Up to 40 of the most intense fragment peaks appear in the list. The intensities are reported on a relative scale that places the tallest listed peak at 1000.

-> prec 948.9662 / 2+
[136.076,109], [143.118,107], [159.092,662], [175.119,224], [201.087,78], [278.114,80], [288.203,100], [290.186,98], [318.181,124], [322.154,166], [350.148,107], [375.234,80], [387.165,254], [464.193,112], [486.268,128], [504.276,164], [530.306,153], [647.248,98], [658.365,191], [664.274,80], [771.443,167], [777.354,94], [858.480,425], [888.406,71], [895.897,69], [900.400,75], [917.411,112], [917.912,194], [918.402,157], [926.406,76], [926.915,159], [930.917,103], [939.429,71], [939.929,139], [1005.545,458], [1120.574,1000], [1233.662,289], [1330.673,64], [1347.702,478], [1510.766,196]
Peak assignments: 175.119 y1 | 288.203 y2 | 530.306 y4 | 658.365 y5 | 771.443 y6 | 858.480 y7 | 1005.545 y8 | 1120.574 y9 | 1233.662 y10 | 1347.702 y11 | 1510.766 y12 | 201.087 b2 | 387.165 b3 | 664.274 b5 | 777.354 b6 | 1330.673 y11-NH3 | 647.248 b5-NH3 | 278.114 YN internal | 322.154 WY-CO internal | 350.148 WY internal | 464.193 WYN internal | 136.076 Y immonium | 159.092 W immonium
Best hit: AEWYNIDFSLQNQLR
Probability: 0.99
Next best: none close
Mods: none; Molecular formula: C86H125N23O26; Calculated mass: 1895.9166 Da; Organism: Homo sapiens; Observed mass: 1895.918 Da

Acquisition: Sample origin: Homo sapiens. Conditions of this sample: run type: fraction series; strain: MHCC97H; material: cells; health: hepatocellular carcinoma; method: Q Exactive, data-dependent LC-MS/MS; fraction: fraction 12. Fragmentation = HCD.